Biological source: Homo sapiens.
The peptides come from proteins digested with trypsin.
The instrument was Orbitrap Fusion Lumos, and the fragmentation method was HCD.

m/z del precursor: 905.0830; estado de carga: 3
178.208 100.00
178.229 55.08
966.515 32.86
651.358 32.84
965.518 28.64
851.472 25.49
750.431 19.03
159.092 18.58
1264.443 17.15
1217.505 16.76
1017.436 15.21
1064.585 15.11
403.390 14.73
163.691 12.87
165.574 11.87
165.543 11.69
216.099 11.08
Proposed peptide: GSEHLNSYEAEWDMVNTVSFK[GG]R
Match probability: 0.90
Other possibilities: none
Mods: a diglycine remnant of ubiquitin on K21
Chemical formula: C117H173N33O40S
Explained intensity: 47%
Cleavages seen: 7 of 21
Source protein: TBC1 domain family member 15 (TBC1D15, Q8TC07)
Organism: Homo sapiens
Fragment assignments:
- y7 13C, 966.515
- y4, 651.358
- y7, 965.518
- y6, 851.472
- y5, 750.431
- imm(W), 159.092
- b11, 1217.505
- b9, 1017.436
- y8, 1064.585